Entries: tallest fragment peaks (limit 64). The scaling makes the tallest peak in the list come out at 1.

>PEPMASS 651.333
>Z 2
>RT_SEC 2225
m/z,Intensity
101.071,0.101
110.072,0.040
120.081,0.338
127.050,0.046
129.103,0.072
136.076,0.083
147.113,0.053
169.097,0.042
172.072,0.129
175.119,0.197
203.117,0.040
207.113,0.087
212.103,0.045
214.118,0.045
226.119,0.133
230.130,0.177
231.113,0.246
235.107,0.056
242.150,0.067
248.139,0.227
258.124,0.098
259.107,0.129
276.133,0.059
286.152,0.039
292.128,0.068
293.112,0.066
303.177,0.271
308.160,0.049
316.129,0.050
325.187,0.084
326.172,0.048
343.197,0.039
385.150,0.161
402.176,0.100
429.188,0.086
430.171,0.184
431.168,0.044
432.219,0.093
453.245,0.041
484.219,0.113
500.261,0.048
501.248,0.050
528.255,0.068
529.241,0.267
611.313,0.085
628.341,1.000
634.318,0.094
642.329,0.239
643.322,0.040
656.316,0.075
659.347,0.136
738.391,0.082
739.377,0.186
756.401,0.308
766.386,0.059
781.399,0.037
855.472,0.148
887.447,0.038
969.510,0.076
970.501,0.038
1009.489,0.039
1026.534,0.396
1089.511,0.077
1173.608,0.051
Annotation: {"628.341": "y5", "1026.534": "y9", "120.081": "imm(F)", "756.401": "y6", "303.177": "y2", "529.241": "b5-17", "642.329": "prec-18^2", "248.139": "a2", "175.119": "y1", "739.377": "y6-17", "430.171": "b4-17", "855.472": "y7", "226.119": "int QP", "172.072": "int GN", "259.107": "b2-17", "101.071": "a1", "258.124": "b2-18", "432.219": "y3", "429.188": "b4-18", "611.313": "y5-17", "325.187": "int VQP", "738.391": "y6-18", "969.510": "y8", "656.316": "b6-18", "528.255": "b5-18", "276.133": "b2", "1173.608": "y10", "316.129": "b3-17", "308.160": "int PVE-18", "326.172": "int PVE", "214.118": "int NV", "286.152": "y2-17"}
Candidate: QFGNVQPVEQR
Confidence in the match: high
Molecular formula: C56H88N18O18 | Explained intensity: 70% | Bonds covered: 9 of 10 | Observed mass: 1300.651 Da | Residues whose order the peaks leave open: P7-V8

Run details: Sample origin: Drosophila melanogaster. Proteins were proteolysed with trypsin. How were the spectra acquired? On Q Exactive, using HCD.